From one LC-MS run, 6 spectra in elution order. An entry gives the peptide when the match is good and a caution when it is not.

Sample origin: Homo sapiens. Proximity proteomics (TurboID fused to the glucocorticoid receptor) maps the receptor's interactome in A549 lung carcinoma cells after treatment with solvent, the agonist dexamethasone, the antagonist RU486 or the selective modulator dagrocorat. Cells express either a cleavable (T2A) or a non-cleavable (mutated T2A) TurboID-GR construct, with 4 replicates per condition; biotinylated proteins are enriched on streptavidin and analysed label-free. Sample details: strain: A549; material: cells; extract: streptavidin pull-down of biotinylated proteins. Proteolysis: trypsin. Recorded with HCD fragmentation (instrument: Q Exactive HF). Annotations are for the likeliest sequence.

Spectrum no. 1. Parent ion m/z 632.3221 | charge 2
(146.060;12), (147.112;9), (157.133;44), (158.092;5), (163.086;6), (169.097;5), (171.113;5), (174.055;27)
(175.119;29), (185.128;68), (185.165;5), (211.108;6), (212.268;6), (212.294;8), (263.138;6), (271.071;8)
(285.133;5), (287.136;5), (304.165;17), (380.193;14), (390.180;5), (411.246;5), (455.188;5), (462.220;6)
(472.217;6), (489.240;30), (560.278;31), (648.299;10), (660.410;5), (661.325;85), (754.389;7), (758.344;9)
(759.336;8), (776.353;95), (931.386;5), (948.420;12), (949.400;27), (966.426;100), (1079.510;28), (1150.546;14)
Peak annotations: 175.119 y1 | 304.165 y2 | 489.240 y4 | 560.278 y5 | 661.325 y6 | 776.353 y7 | 966.426 y8 | 1079.510 y9 | 1150.546 y10 | 185.128 b2 | 158.092 y1-NH3 | 287.136 y2-NH3 | 472.217 y4-NH3 | 758.344 y7-H2O | 948.420 y8-H2O | 949.400 y8-NH3 | 157.133 a2
Proposed peptide: LAIW[+3.9949]DTAGQER
Match probability: 90%
PTMs: oxidation to kynurenine on W4 | Bonds covered: 9 of 10 | Order taken from the database: G8-Q9

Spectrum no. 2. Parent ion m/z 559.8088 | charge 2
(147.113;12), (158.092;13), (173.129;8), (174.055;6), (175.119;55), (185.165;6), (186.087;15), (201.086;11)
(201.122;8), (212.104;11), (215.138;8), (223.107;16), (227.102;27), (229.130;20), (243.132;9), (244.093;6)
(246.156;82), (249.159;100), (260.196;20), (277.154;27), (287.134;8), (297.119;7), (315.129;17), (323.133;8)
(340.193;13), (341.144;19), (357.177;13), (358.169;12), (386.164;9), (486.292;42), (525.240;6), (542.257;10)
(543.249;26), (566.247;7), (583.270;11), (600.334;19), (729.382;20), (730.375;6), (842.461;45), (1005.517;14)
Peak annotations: 147.113 y1 | 260.196 y2 | 486.292 y4 | 600.334 y5 | 729.382 y6 | 842.461 y7 | 1005.517 y8 | 277.154 b2 | 730.375 b6 | 249.159 a2 | 323.133 int. ENP-H2O | 341.144 int. ENP | 357.177 int. LEN
Proposed peptide: LYLENPEIK
Match probability: 99%
PTMs: none | Bonds covered: 8 of 8 | Protein: Protein-glutamine gamma-glutamyltransferase 2 (TGM2, P21980) | Position in protein: 582-590 | Cleavage: one end was not made by the enzyme | Order taken from the database: none

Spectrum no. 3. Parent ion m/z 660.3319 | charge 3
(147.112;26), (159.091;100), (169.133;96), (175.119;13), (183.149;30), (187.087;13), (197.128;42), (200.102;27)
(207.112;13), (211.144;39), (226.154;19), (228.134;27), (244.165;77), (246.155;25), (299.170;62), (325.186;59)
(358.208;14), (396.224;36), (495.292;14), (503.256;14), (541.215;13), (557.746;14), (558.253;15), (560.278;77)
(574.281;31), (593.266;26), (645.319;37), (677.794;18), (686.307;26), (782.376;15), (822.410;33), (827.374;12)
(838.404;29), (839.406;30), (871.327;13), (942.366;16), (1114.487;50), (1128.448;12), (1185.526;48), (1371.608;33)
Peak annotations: 147.112 y1 | 244.165 y2 | 358.208 y3 | 574.281 y5 | 645.319 y6 | 782.376 y7 | 839.406 y8 | 1114.487 y10 | 557.746 y10++ | 1185.526 y11 | 593.266 y11++ | 1371.608 y12 | 686.307 y12++ | 211.144 b2 | 226.154 y2-H2O | 677.794 y12-NH3++ | 183.149 a2 | 169.133 int. PV-CO | 197.128 int. PV | 200.102 int. QA | 228.134 int. VQ | 299.170 int. VQA | 325.186 int. PVQ | 396.224 int. PVQA | 495.292 int. PVQAV | 159.091 imm W | 558.253 y10++ 13C
Proposed peptide: IPVQAVWAGW[+31.9898]GHASENPK
Match probability: 90%
PTMs: dioxidation on W10 | Bonds covered: 11 of 17 | Order taken from the database: I1-P2, V3-V6, G9-W10, S14-E15

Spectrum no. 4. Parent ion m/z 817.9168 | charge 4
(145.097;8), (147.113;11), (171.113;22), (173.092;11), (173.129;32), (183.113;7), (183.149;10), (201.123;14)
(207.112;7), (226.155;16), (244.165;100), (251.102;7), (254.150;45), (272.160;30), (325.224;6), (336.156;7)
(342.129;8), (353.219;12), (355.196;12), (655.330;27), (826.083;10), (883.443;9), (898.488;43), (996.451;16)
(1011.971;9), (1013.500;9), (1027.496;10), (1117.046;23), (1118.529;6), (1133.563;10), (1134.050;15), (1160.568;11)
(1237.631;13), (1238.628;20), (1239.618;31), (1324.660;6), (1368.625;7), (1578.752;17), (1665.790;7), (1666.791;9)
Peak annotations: 147.113 y1 | 244.165 y2 | 898.488 y8 | 1239.618 y11 | 1133.563 y20++ | 1238.628 y22++ | 826.083 y22+++ | 171.113 b2 | 272.160 b3 | 226.155 y2-H2O | 254.150 b3-H2O | 353.219 b4-H2O | 145.097 int. TA-CO | 173.092 int. TA | 173.129 int. TV-CO | 183.113 int. TV-H2O | 201.123 int. TV | 251.102 int. YS | 336.156 int. TAY | 342.129 int. PED | 355.196 int. KPE | 655.330 int. PSLLED
Proposed peptide: GITVTAYSPLGSPDRPW[+31.9898]AKPEDPSLLEDPK
Match probability: 35%

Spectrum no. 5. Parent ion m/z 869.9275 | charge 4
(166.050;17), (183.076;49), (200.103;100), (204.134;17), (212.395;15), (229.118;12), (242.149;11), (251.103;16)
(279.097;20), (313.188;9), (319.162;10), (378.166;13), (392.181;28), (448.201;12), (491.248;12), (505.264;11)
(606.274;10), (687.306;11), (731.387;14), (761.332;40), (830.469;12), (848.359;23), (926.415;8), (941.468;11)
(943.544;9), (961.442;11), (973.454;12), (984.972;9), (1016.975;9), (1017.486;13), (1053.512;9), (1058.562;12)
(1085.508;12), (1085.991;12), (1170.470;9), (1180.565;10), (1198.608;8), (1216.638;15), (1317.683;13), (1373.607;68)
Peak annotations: 204.134 y2 | 319.162 y3 | 448.201 y4 | 761.332 y7 | 848.359 y8 | 961.442 y9 | 1373.607 y13 | 687.306 y13++ | 973.454 y18++ | 1016.975 y19++ | 1085.508 y20++ | 200.103 b2 | 313.188 b3 | 1053.512 b28+++ | 984.972 y19-CH4SO++ | 183.076 b2-NH3 | 229.118 int. LD | 242.149 int. QL | 251.103 int. DY-CO | 279.097 int. DY | 378.166 int. DYV | 392.181 int. LDY | 491.248 int. LDYV | 505.264 int. DLYL
Proposed peptide: AQLDYVDLYLIHSPM[+15.9949]SLKPGEELSPTDEN[+0.9840]GK
Match probability: 90%
PTMs: oxidation on M15 and deamidation on N29 | Bonds covered: 12 of 30 | Protein: Aldo-keto reductase family 1 member C3 (AKR1C3, P42330) | Position in protein: 106-136 | Order taken from the database: A1-Q2, D4-I11, P14-K18, P19-E22, P25-D27, G30-K31

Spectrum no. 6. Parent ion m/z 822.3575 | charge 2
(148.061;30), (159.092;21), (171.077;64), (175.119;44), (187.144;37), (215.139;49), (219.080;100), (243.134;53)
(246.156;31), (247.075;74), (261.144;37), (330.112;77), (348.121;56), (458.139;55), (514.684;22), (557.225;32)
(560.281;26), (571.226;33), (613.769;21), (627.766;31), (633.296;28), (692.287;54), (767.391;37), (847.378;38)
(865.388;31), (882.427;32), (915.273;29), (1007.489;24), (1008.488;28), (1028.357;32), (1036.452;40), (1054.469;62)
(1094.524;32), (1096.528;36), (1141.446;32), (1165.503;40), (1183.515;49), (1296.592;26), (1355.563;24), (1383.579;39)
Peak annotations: 148.061 y1 | 261.144 y2 | 1054.469 y9 | 1183.515 y10 | 1296.592 y11 | 247.075 b2 | 348.121 b3 | 915.273 b8 | 1028.357 b9 | 1141.446 b10 | 1383.579 b12 | 243.134 y2-H2O | 1036.452 y9-H2O | 1165.503 y10-H2O | 330.112 b3-H2O | 219.080 a2 | 187.144 int. TL-CO | 215.139 int. TL
Proposed peptide: DMTLEGDDLILEIE plus a calcium ion in place of two protons (+37.947 Da), site not determined
Match probability: 90%
Protein: Pyruvate carboxylase, mitochondrial (PC, P11498) | Position in protein: 1165-1178